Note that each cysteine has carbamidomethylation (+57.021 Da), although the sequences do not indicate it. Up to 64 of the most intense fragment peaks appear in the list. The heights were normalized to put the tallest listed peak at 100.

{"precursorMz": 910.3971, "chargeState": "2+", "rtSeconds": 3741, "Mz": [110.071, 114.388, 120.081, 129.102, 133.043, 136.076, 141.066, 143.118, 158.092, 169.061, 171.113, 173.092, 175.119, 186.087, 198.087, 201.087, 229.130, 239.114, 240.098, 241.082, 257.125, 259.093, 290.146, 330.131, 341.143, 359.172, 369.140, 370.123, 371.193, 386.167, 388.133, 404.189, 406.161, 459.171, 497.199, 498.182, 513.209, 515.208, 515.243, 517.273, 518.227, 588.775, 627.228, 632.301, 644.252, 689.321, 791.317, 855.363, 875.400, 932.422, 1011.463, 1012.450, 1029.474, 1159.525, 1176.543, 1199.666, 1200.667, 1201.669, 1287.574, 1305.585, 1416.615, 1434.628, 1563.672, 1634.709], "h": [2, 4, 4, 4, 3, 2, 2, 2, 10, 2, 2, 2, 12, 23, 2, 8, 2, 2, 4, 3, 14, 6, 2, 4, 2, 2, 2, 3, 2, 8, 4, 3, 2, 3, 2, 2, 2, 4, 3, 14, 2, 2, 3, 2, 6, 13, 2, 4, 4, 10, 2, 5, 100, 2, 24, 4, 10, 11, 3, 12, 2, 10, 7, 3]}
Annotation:
* 175.119 = y1+
* 290.146 = y2+
* 404.189 = y3+
* 517.273 = y4+
* 632.301 = y5+
* 689.321 = y6+
* 875.400 = y7+
* 932.422 = y8+
* 1029.474 = y9+
* 515.243 = y9++
* 1176.543 = y10+
* 588.775 = y10++
* 1305.585 = y11+
* 1434.628 = y12+
* 1563.672 = y13+
* 1634.709 = y14+
* 186.087 = b2+
* 257.125 = b3+
* 386.167 = b4+
* 515.208 = b5+
* 644.252 = b6+
* 791.317 = b7+
* 1416.615 = b13+
* 1011.463 = y9-H2O+
* 1012.450 = y9-NH3+
* 1159.525 = y10-NH3+
* 1287.574 = y11-H2O+
* 169.061 = b2-NH3+
* 239.114 = b3-H2O+
* 240.098 = b3-NH3+
* 369.140 = b4-NH3+
* 497.199 = b5-H2O+
* 498.182 = b5-NH3+
* 627.228 = b6-NH3+
* 158.092 = a2+
* 229.130 = a3+
* 173.092 = int. AE-CO
* 201.087 = int. AE
* 241.082 = int. EE-H2O
* 259.093 = int. EE
* 330.131 = int. AEE
* 370.123 = int. EEE-H2O
* 388.133 = int. EEE
* 406.161 = int. EEF
* 459.171 = int. AEEE
* 513.209 = int. PGWGD
* 120.081 = imm(F)
Proposed sequence: NAAEEEFPGWGDLNDR
Match probability: 0.99
Formula: C78H110N22O29 | Theoretical neutral mass: 1818.7809 Da | Precursor mass error: -0.7 ppm | Bond coverage: 14 of 15 | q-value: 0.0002 | Specificity: one end was not made by the enzyme

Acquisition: The proteins had been digested by trypsin. Fragmentation by HCD; spectra measured on Orbitrap Exploris 480.